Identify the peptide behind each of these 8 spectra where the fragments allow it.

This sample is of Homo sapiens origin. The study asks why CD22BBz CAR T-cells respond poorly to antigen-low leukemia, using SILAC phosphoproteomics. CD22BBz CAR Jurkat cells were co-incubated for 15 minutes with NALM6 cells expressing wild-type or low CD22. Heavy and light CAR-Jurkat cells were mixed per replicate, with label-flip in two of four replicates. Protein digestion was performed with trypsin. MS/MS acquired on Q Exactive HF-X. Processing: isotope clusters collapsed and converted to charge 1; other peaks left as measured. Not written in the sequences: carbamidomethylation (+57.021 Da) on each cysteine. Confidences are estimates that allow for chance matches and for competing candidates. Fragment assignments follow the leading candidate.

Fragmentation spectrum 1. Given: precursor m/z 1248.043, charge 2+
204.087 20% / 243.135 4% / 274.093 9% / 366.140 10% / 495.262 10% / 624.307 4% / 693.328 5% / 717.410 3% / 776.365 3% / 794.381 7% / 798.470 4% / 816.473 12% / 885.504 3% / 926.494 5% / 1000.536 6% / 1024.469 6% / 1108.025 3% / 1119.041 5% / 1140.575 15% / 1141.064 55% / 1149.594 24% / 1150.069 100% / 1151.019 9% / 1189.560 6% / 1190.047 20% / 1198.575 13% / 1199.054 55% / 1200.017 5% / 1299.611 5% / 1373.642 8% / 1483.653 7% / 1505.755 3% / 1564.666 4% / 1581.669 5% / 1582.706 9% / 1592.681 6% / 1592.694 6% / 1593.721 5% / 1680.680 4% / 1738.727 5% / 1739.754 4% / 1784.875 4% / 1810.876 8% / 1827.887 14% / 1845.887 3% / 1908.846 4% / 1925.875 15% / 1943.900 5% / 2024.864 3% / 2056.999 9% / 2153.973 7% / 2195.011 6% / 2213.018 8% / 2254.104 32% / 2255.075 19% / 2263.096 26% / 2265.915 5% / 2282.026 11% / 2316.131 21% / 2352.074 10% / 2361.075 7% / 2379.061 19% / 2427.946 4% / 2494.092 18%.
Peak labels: 495.262 [y4]; 624.307 [y5 +E]; 1024.469 [y8 +K(+4)TS(ph)]; 2024.864 [y16]; 243.135 [b2 +IE]; 717.410 [b6]; 816.473 [b7 +V]; 693.328 [y6-H3PO4]; 794.381 [y7-H3PO4]; 926.494 [y8-H3PO4]; 1299.611 [y11-H3PO4]; 1680.680 [y14-H3PO4]; 798.470 [b7-H2O]; 885.504 [b8-H3PO4]; 1000.536 [b9-H3PO4]; 1373.642 [b12-H3PO4]; 1505.755 [b13-H3PO4]; 1199.054 [parent-H3PO4++]
Call: IEIDNK(+4)VS(ph)DEEDK(+4)TS(ph)EGQER(+6)
ID confidence: 0.90
Competing matches: IEIDNK(+4)VS(ph)DEEDK(+4)T(ph)SEGQER(+6), 0.10
Theoretical neutral mass: 2494.0696 Da | Backbone bonds with an ion: 7 of 19 | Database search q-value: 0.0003 | Neutral mass: 2494.071 Da

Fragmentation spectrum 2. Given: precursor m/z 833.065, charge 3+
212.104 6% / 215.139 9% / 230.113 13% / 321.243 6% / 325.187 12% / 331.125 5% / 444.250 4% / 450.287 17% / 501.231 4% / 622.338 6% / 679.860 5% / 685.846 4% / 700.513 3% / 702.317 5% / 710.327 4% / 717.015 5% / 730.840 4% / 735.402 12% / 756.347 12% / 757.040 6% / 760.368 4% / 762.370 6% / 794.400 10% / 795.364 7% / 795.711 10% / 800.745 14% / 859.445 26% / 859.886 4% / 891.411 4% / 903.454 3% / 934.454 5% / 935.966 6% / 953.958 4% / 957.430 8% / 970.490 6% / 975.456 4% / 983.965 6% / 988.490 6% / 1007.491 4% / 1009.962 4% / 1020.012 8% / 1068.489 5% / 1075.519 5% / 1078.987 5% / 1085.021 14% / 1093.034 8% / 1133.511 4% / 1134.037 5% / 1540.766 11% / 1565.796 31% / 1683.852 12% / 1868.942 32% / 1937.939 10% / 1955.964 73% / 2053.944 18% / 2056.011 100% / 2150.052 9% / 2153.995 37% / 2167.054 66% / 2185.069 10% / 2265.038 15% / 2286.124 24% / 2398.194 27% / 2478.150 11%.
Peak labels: 321.243 [y3 +GIK(+4)]; 450.287 [y4 +E]; 622.338 [y6 +GD]; 957.430 [y9 +PAS(ph)]; 891.411 [y16++]; 983.965 [y18++ +GQ]; 2053.944 [y19 +S]; 215.139 [b2 +LT]; 444.250 [b4 +QT]; 1540.766 [b14]; 859.445 [y9-H3PO4]; 988.490 [y10-H3PO4]; 679.860 [y13-H3PO4++]; 1683.852 [y16-H3PO4]; 1868.942 [y18-H3PO4]; 1955.964 [y19-H3PO4]; 2185.069 [y21-H3PO4]; 2265.038 [y21-H2O]; 1093.034 [y21-H3PO4++]; 1133.511 [y21-NH3++]; 2286.124 [y22-H3PO4]; 325.187 [b3-H2O]; 762.370 [b14-NH3++]; 975.456 [b19-H3PO4++]; 1068.489 [b21-H3PO4++]; 212.104 [internal TQ-H2O]; 230.113 [internal TQ]
Call: LTQTSGQSTHTHK(+4)EPAS(ph)GDEGIK(+4)
ID confidence: 0.99
Theoretical neutral mass: 2496.1733 Da | Backbone bonds with an ion: 8 of 22 | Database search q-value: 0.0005 | Neutral mass: 2496.173 Da

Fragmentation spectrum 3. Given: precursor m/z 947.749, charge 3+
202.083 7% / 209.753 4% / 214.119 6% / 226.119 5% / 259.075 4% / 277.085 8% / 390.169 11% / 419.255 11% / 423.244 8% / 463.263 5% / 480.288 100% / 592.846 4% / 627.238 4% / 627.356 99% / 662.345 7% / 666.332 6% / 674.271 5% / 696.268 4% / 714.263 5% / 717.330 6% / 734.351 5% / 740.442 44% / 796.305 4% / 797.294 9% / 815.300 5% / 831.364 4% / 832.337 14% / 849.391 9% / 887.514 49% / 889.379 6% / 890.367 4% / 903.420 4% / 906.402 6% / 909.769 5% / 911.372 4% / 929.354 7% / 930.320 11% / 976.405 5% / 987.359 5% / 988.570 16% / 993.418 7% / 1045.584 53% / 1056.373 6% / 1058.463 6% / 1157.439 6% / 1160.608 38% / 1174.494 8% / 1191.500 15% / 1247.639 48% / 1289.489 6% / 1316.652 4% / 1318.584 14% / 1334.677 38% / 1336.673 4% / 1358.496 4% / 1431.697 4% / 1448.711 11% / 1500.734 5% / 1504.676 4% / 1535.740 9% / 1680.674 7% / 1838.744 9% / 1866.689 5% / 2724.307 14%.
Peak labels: 480.288 [y4]; 627.356 [y5 +F]; 740.442 [y6 +I]; 887.514 [y7 +F]; 988.570 [y8 +T]; 1045.584 [y9 +G]; 1160.608 [y10 +D]; 1247.639 [y11 +S]; 1334.677 [y12 +S]; 1448.711 [y13 +N]; 1535.740 [y14 +S]; 832.337 [b7]; 463.263 [y4-NH3]; 1316.652 [y12-H2O]; 1431.697 [y13-NH3]; 714.263 [b6-NH3]; 734.351 [b7-H3PO4]; 815.300 [b7-NH3]; 849.391 [b8-H3PO4]; 929.354 [b8-H2O]; 930.320 [b8-NH3]; 906.402 [b9-H3PO4]; 987.359 [b9-NH3]; 993.418 [b10-H3PO4]; 1289.489 [b12-NH3]; 202.083 [internal NS]
Call: QGS(ph)R(+6)ESTDGSTNSNSSDGTFIFPTTR(+6)
ID confidence: 0.75
Competing matches: QGSR(+6)ES(ph)TDGSTNSNSSDGTFIFPTTR(+6), 0.20
Neutral mass: 2840.225 Da

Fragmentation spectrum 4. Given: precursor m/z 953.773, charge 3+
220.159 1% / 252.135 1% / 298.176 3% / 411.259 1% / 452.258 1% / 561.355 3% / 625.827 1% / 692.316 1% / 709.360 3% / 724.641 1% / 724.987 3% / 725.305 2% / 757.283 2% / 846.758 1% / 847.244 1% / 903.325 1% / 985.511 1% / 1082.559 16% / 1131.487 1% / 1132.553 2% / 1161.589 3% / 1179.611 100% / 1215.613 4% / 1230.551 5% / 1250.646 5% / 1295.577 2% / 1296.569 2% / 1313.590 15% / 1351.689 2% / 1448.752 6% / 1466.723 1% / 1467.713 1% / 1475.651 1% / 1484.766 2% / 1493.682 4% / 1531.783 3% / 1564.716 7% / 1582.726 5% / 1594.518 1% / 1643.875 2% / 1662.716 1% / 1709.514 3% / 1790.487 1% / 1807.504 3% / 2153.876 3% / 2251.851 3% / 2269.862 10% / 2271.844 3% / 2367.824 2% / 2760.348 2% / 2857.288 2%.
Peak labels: 452.258 [y4]; 709.360 [y6 +QE]; 985.511 [y8 +YL]; 1082.559 [y9 +P]; 1179.611 [y10 +P]; 1250.646 [y11 +A]; 625.827 [y11++]; 1351.689 [y12 +T]; 1448.752 [y13 +P]; 298.176 [b3 +SPL]; 411.259 [b4 +L]; 1131.487 [b11]; 1230.551 [b12 +V]; 1161.589 [y10-H2O]; 1531.783 [y14-H3PO4]; 1313.590 [b13-H3PO4]; 1582.726 [b16-H3PO4]; 1662.716 [b16-H2O]
Call: SPLLS(ph)ASHSGNVT(ph)PTAPPYLQESSPR(+6)
ID confidence: 0.40
Competing matches: SPLLSAS(ph)HSGNVT(ph)PTAPPYLQESSPR(+6), 0.25; SPLLSASHS(ph)GNVT(ph)PTAPPYLQESSPR(+6), 0.20
Neutral mass: 2858.297 Da

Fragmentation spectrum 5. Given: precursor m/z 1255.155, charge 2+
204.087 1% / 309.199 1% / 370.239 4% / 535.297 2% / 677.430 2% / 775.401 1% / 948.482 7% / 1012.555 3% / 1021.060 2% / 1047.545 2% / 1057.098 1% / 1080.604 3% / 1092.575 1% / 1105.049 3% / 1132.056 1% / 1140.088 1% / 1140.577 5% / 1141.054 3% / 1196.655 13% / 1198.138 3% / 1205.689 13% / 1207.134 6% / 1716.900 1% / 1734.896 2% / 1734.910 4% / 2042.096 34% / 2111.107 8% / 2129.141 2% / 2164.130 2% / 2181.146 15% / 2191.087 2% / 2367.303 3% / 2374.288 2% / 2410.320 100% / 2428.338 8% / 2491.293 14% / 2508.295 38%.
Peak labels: 309.199 [y3 +AGR(+6)]; 535.297 [y5 +PE]; 948.482 [y9]; 1080.604 [y10 +K(+4)]; 1734.896 [y16]; 2042.096 [y19 +PPL]; 1105.049 [y20++ +S(ph)]; 1140.577 [y21++ +A]; 775.401 [b7]; 1716.900 [y16-H2O]; 1012.555 [y19-H2O++]; 2111.107 [y20-H3PO4]; 2191.087 [y20-H2O]; 1132.056 [y21-NH3++]; 1140.088 [y22-H3PO4++]; 370.239 [b4-H3PO4]; 677.430 [b7-H3PO4]
Call: K(+4)PAS(ph)PPLPATQQEK(+4)PSQTPEAGR(+6)
ID confidence: 0.90
Theoretical neutral mass: 2508.2921 Da | Backbone bonds with an ion: 8 of 22 | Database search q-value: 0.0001 | Neutral mass: 2508.295 Da

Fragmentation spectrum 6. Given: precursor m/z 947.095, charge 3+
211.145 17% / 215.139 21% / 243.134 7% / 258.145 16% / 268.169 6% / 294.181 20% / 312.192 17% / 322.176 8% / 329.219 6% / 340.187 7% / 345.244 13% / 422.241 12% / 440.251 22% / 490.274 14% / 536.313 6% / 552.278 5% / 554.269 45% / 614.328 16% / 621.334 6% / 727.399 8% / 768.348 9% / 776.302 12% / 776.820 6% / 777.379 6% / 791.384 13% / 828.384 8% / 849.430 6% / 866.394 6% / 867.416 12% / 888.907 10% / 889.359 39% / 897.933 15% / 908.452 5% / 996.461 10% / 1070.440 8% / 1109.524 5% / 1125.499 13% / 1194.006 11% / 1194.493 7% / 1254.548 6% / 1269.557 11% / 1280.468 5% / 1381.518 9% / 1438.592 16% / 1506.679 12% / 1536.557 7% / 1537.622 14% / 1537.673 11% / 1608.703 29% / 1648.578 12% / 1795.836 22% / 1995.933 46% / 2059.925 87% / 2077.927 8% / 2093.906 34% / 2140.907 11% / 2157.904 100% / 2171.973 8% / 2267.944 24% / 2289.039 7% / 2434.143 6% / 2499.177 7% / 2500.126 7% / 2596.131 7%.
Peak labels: 554.269 [y4]; 889.359 [y7 +PGT(ph)]; 1280.468 [y11]; 1381.518 [y12 +T]; 2157.904 [y20]; 1194.006 [y22++ +TQ]; 2500.126 [y23 +L]; 243.134 [b2 +EL]; 340.187 [b3 +P]; 490.274 [y4-CH4SO]; 791.384 [y7-H3PO4]; 2059.925 [y20-H3PO4]; 2093.906 [y20-CH4SO]; 1070.440 [y20-H2O++]; 2267.944 [y21-H2O]; 2289.039 [y22-H3PO4]; 2499.177 [y24-H3PO4]; 322.176 [b3-H2O]; 536.313 [b5-H2O]; 215.139 [a2]; 312.192 [a3]; 211.145 [internal LP]; 440.251 [internal PLTQ]
Call: ELPLTQPPSAHSSITSGSCPGT(ph)PEM(ox)R(+6)
ID confidence: 0.90
Theoretical neutral mass: 2838.2661 Da | Backbone bonds with an ion: 8 of 25 | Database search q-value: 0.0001 | Neutral mass: 2838.263 Da

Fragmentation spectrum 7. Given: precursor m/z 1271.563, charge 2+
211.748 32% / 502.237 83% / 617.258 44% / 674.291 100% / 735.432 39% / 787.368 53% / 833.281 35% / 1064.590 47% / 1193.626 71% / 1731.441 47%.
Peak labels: 735.432 [y6]; 1064.590 [y9 +SIE]; 1193.626 [y10 +E]
Call: ATEDGEEDEEMIESIENLEDLK(+4)
ID confidence: 0.60
Competing matches: other, 0.40
Neutral mass: 2541.111 Da

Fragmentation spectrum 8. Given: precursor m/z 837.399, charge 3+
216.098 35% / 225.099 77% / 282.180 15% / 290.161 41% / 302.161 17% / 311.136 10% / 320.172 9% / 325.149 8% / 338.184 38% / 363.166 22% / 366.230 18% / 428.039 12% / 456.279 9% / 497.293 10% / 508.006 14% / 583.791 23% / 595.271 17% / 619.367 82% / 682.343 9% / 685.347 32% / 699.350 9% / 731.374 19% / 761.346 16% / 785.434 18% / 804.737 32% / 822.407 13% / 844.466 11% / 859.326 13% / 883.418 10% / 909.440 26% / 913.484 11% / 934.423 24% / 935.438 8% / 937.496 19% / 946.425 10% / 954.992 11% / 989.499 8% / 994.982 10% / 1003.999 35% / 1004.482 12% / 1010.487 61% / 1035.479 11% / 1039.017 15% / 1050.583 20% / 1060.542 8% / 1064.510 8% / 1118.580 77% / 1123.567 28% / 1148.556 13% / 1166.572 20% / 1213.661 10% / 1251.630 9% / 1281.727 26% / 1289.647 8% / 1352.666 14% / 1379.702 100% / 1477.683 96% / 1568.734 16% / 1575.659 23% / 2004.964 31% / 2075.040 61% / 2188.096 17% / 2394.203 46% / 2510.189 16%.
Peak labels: 366.230 [y3 +NTK(+4)]; 685.347 [y6 +GFD]; 822.407 [y7 +H]; 909.440 [y8 +S]; 1010.487 [y9 +T]; 1123.567 [y10 +I]; 1251.630 [y11 +Q]; 1352.666 [y12 +T]; 954.992 [y18++]; 225.099 [b2 +HS]; 338.184 [b3 +L]; 989.499 [y19-H3PO4++]; 2075.040 [y20-H3PO4]; 320.172 [b3-H2O]; 844.466 [b9-H3PO4]; 1060.542 [b11-H3PO4]; 1289.647 [b13-H3PO4]; 804.737 [parent-H3PO4+++]; 2510.189 [parent]
Call: HSLPS(ph)GLGLSETQITSHGFDNTK(+4)
ID confidence: 0.95
Theoretical neutral mass: 2509.1788 Da | Backbone bonds with an ion: 11 of 22 | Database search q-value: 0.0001 | Neutral mass: 2509.175 Da